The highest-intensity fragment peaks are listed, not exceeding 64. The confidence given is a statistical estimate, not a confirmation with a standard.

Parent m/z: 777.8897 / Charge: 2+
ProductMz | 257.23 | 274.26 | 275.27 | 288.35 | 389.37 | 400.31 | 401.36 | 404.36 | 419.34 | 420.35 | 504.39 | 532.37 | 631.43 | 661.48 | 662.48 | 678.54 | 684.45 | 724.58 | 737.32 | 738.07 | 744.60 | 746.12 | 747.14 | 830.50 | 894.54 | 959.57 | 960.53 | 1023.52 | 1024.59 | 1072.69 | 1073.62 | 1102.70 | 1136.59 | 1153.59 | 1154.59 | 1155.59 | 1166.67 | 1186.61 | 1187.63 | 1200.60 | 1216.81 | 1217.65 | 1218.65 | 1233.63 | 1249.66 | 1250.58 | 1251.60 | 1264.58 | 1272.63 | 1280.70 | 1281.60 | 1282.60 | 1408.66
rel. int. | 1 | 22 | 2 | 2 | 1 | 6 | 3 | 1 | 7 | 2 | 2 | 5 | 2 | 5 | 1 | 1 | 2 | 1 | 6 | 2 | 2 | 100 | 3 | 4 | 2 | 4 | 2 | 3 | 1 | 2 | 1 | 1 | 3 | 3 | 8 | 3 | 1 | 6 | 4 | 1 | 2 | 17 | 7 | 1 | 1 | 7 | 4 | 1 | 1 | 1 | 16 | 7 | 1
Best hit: [iTRAQ8plex]-NIEM[Oxidation]TQEDVR [very strong, 99%]
PTMs: an iTRAQ 8-plex tag on the N-terminus and oxidation on M4; Molecular formula: C56[13C]7H107N18[15N]O24S; Backbone bonds with an ion: 5 of 9; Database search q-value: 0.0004; Neutral mass: 1553.765 Da
Explained peaks: 274.26 (y2); 1281.60 (b8); 419.34 (b1); 1282.60 (b8+i); 532.37 (b2); 661.48 (b3); 1023.52 (y8); 1136.59 (y9); 504.39 (a2); 420.35 (b1+i); 662.48 (b3+i); 1166.67 (b7); 1024.59 (y8+i)

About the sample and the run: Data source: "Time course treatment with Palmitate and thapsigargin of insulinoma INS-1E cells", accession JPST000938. The sample was obtained from Rattus rattus. The sample: material: INS-1E insulinoma cells; strain: INS-1E. For digestion, trypsin was used. Fragmentation: CID; instrument: LTQ Orbitrap Velos. MS2 resolution: low (0.5 m/z tolerance).